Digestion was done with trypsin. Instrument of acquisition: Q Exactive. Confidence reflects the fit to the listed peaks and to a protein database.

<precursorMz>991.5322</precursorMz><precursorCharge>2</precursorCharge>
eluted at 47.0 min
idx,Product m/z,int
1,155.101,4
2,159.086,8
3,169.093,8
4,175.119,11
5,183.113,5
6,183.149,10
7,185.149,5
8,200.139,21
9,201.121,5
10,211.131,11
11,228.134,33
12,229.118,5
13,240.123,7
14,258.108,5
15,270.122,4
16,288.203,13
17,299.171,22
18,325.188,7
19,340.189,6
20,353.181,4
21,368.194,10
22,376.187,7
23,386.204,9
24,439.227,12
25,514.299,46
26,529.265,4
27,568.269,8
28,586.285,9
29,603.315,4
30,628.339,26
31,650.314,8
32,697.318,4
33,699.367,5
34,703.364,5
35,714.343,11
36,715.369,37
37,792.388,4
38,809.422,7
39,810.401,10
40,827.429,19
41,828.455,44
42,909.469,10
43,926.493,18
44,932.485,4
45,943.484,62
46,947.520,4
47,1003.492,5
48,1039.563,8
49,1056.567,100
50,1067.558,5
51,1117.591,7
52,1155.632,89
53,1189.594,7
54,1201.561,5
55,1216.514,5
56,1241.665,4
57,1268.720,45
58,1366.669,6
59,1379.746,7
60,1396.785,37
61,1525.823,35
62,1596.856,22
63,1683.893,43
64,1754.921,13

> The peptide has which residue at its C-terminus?
The residue is arginine (R).

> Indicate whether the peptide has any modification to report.
Nope.

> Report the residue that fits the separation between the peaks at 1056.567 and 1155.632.
Gap: 99.065 | Match: valine (V) | Residue mass: 99.068

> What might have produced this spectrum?
NLASAEQLVLDLSNPELR (prob. 0.99)

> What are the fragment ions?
{"y1": 175.119, "a2": 200.139, "b2": 228.134, "int LD": 229.118, "int EQ": 258.108, "y2": 288.203, "b3": 299.171, "int PEL": 340.189, "b4-H2O": 368.194, "b4": 386.204, "b5-H2O": 439.227, "y4": 514.299, "b6-H2O": 568.269, "b6": 586.285, "y5": 628.339, "b7-NH3": 697.318, "b7": 714.343, "y6": 715.369, "b8-H2O": 809.422, "b8-NH3": 810.401, "b8": 827.429, "y7": 828.455, "b9-NH3": 909.469, "b9": 926.493, "y8": 943.484, "y9": 1056.567, "y10": 1155.632, "y11": 1268.720, "y12-NH3": 1379.746, "y12": 1396.785, "y13": 1525.823, "y14": 1596.856, "y15": 1683.893, "y16": 1754.921}

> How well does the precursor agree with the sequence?
Expected m/z 991.5313; deviation +0.9 ppm.